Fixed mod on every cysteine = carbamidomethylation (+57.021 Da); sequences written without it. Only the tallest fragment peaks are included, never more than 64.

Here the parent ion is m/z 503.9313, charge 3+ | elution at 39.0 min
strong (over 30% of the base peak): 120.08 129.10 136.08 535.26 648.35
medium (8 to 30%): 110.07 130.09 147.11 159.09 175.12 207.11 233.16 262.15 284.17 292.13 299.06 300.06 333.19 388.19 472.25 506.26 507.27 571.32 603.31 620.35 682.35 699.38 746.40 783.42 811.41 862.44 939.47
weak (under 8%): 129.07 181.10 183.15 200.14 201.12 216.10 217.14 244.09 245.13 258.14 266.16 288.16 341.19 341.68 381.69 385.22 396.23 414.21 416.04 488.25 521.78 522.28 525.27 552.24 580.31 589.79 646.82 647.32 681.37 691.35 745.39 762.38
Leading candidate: RSGSFLYQVSTHK 99%
Mods: none
Chemical formula: C67H104N20O20
Calculated mass: 1508.7736 Da
Mass error: -1.0 ppm
Cleavages seen: 9 of 12
Protein match: Filaggrin (FLG, P20930)
Taxon: Homo sapiens
Precursor neutral mass: 1508.772 Da
Stretches of unproven order: R1-S4
Fragment annotation: {"immonium H": 110.07, "immonium F": 120.08, "y1-H2O": 129.10, "y1-NH3": 130.09, "immonium Y": 136.08, "y1": 147.11, "y2-H2O": 266.16, "y2": 284.17, "internal YQ": 292.13, "y6-H2O++": 341.19, "y6-NH3++": 341.68, "y3": 385.22, "b4": 388.19, "y4": 472.25, "a5": 507.27, "b5": 535.26, "y5": 571.32, "a6": 620.35, "b6": 648.35, "y6-H2O": 681.37, "y6": 699.38, "a7": 783.42, "b7": 811.41, "y7": 862.44, "b8": 939.47}

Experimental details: Sample source (organism): Homo sapiens. Recorded for this sample: material: healthy skin; clinical group: healthy volunteer. The sample was digested using trypsin. Spectra were recorded on Q Exactive using HCD fragmentation.